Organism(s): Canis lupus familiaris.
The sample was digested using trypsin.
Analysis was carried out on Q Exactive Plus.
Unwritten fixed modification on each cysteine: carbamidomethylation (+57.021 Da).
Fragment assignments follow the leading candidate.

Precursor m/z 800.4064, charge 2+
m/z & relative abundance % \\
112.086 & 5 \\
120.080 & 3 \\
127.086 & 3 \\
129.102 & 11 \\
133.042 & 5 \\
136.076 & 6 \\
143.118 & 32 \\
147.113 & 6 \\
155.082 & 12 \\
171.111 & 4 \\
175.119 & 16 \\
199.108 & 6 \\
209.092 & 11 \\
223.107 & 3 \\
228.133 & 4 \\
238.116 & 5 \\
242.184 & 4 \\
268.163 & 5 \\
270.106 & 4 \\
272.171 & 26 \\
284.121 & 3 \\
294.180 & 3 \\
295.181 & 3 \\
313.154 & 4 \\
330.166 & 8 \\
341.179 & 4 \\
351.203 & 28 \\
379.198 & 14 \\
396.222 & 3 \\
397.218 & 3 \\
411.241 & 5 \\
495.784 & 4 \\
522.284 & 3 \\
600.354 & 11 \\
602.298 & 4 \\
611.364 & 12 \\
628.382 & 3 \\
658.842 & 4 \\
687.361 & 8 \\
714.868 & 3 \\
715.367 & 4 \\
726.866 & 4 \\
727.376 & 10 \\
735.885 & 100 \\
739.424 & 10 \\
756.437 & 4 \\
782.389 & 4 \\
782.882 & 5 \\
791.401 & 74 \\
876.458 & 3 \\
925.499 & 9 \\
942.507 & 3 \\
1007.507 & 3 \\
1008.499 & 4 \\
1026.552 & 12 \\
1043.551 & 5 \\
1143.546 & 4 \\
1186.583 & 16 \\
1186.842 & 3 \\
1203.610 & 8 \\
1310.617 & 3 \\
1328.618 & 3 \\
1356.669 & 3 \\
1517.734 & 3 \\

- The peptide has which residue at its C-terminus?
  R, arginine.

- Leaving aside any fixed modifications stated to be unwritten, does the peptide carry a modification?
  No modifications to list.

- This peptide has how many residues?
  13 residues in total.

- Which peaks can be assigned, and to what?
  [(112.09, "Imm-R-17"), (127.09, "int PG-28"), (133.04, "Imm-C(cam)"), (143.12, "int GI-28"), (155.08, "int PG"), (171.11, "int GI"), (175.12, "y1"), (199.11, "a2"), (209.09, "b2-18"), (268.16, "int PGI"), (272.17, "y2"), (284.12, "b3"), (379.20, "b4-18"), (411.24, "y3-17"), (522.28, "y8^2+"), (602.30, "y9^2+"), (611.36, "y5-17"), (628.38, "y5"), (658.84, "y10^2+"), (687.36, "y11^2+"), (726.87, "y12-18^2+"), (727.38, "y12-17^2+"), (735.89, "y12^2+"), (739.42, "y6-17"), (756.44, "y6"), (791.40, "p-18^2+"), (925.50, "y7-17"), (942.51, "y7"), (1026.55, "y8-17"), (1043.55, "y8"), (1186.58, "y9-17"), (1203.61, "y9"), (1310.62, "b11-18"), (1328.62, "b11"), (1356.67, "y11-17")]

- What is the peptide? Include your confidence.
  1) EPGICTWQSLRPR, very strong

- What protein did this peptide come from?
  Metalloproteinase inhibitor 1 (TIMP1, P81546), residues 193 to 205.

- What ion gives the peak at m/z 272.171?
  Ion y2 is the peak at m/z 272.171: the last 2 residues (PR), charge 1+.